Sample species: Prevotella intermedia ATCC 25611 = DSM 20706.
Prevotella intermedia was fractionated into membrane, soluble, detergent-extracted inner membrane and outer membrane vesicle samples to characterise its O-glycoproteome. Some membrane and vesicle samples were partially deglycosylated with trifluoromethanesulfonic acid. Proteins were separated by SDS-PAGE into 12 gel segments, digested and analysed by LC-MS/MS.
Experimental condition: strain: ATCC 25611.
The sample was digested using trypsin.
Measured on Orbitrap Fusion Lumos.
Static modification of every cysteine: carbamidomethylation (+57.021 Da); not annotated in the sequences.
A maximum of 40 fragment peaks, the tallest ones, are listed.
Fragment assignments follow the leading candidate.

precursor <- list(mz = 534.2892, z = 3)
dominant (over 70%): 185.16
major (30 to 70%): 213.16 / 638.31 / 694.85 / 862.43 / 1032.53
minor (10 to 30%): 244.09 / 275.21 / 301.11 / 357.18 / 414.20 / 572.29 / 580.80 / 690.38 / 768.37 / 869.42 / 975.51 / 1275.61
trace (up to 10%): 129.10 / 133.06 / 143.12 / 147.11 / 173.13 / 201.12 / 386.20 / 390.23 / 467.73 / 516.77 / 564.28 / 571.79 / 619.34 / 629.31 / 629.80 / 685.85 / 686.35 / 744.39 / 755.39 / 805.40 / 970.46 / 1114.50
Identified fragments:
m/z 147.11: y1+
m/z 275.21: y2+
m/z 390.23: y3+
m/z 619.34: y5+
m/z 690.38: y6+
m/z 805.40: y7+
m/z 862.43: y8+
m/z 975.51: y9+
m/z 1032.53: y10+
m/z 516.77: y10++
m/z 580.80: y11++
m/z 1275.61: y12+
m/z 638.31: y12++
m/z 694.85: y13++
m/z 744.39: y14++
m/z 213.16: b2+
m/z 129.10: y1-H2O+
m/z 571.79: y11-H2O++
m/z 572.29: y11-NH3++
m/z 629.31: y12-H2O++
m/z 629.80: y12-NH3++
m/z 685.85: y13-H2O++
m/z 686.35: y13-NH3++
m/z 185.16: a2+
m/z 244.09: internal N(deam)Q
m/z 301.11: internal N(deam)QG
m/z 357.18: internal IN(deam)Q
m/z 414.20: internal IN(deam)QG
Candidates, best first:
#1 IVIN(deam)QGLGDATQDKK (0.98)
PTMs: deamidation on N4; Formula: C68H117N19O25; Calculated mass: 1599.8468 Da; Share of listed intensity explained: 86%; Observed mass: 1599.846 Da